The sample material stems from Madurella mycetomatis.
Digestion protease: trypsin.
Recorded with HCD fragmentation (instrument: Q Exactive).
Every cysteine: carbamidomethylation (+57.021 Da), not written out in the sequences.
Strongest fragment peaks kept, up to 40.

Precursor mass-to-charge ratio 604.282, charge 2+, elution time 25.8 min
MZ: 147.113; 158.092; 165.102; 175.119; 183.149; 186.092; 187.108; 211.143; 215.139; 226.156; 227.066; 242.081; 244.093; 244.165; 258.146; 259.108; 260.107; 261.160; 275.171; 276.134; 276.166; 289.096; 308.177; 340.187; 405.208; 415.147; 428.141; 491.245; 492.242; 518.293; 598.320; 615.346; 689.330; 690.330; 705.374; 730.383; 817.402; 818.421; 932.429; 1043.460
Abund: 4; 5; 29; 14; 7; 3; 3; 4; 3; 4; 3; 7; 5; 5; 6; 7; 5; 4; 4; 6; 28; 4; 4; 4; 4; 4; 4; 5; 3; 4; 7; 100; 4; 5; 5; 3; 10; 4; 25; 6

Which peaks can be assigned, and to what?
175.12 [y1 +R], 276.17 [y2 +T], 405.21 [y3 +E], 518.29 [y4 +I], 615.35 [y5 +P], 308.18 [y5 2+], 817.40 [y7 +SD], 932.43 [y8 +D], 276.13 [b2 +FQ], 158.09 [y1-NH3], 598.32 [y5-NH3], 1043.46 [y9-NH3], 259.11 [b2-NH3], 183.15 [internal PI-CO], 211.14 [internal PI], 244.09 [internal QD], 340.19 [internal PIE], 415.15 [internal DSDP]

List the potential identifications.
- FQDSDPIETR	0.99

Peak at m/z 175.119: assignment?
The ion observed at m/z 175.119 is y1. It represents the last residue (R), charge 1+.

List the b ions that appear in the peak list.
b2.

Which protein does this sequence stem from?
3-hydroxyisobutyryl-CoA hydrolase (MMYC01_204207, A0A175W349), residues 265 to 274.

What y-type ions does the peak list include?
y1, y2, y3, y4, y5, y7 and y8.